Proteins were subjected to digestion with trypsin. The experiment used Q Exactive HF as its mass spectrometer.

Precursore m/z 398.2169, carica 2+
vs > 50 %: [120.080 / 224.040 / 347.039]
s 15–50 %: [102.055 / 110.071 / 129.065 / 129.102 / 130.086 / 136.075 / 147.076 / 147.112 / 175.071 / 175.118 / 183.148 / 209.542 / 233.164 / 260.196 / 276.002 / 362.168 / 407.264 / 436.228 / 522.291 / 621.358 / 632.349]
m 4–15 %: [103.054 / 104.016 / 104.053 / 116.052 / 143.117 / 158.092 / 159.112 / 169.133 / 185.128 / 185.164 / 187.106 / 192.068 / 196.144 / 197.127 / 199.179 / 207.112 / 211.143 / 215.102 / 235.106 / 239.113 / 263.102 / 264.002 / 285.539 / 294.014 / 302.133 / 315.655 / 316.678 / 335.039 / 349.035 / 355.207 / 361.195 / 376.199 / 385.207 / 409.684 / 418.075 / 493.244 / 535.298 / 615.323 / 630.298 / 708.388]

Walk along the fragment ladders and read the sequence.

A neutral mass of 794.419 Da follows from the precursor at m/z 398.2169 with charge 2+.

We read the y series from the C-terminus, starting from water plus a proton (19.018):
y1 147.112: +128.094 = K
y2 260.196: +113.084 = L/I
y3 407.264: +147.068 = F
y4 522.291: +115.027 = D
y5 621.358: +99.067 = V
y6 708.388: +87.030 = S
From: last y ion; to: whole peptide (MH+); difference: 87.04 = S

The peptide comes out as SSVDFLK, calculated mass 794.417 Da. Caveat: nothing in these steps tells L from I.

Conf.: very strong, 99%
Peaks accounted for: {"immonium F": 120.080, "y1-H2O": 129.102, "y1-NH3": 130.086, "a2": 147.076, "y1": 147.112, "b2": 175.071, "y2": 260.196, "int SVD": 302.133, "int VDF": 362.168, "y3": 407.264, "y4": 522.291, "y5": 621.358, "y6": 708.388}